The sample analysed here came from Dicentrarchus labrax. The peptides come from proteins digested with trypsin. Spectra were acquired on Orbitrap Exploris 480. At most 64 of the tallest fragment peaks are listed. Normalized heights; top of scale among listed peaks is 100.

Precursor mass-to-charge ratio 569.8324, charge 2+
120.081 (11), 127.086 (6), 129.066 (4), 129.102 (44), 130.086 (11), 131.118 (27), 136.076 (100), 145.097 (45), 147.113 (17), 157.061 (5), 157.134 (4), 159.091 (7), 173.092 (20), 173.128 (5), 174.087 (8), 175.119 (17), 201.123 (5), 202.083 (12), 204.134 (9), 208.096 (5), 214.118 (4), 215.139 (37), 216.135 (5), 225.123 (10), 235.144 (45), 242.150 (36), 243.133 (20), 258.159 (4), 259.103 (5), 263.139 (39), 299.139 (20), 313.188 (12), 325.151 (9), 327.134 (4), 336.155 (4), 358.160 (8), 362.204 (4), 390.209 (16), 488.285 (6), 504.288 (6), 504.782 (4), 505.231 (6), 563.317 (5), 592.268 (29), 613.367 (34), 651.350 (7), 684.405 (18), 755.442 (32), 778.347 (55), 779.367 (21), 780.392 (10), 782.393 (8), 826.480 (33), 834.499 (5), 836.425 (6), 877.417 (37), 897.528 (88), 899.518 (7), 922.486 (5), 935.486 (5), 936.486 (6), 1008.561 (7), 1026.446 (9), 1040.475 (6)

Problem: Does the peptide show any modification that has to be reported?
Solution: Modifications to report: none.

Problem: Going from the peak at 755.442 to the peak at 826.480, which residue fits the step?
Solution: Difference 71.038, in line with alanine (A) (residue mass 71.037).

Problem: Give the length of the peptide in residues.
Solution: It contains 11 residues.

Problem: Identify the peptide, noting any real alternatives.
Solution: LQAAAAPLVER
Posterior probability: 0.99

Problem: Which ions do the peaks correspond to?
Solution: 175.119 (y1 +R), 613.367 (y5), 684.405 (y6 +A), 755.442 (y7 +A), 826.480 (y8 +A), 242.150 (b2 +LQ), 313.188 (b3 +A), 504.288 (y10-H2O 2+), 504.782 (y10-NH3 2+), 225.123 (b2-NH3), 214.118 (AAA internal)
Probably mixed in: LEDMYNQVK, charge 2, m/z 570.27; its peaks: 147.113 (y1), 243.133 (b2), 358.160 (b3), 488.285 (y4), 651.350 (y5), 782.393 (y6)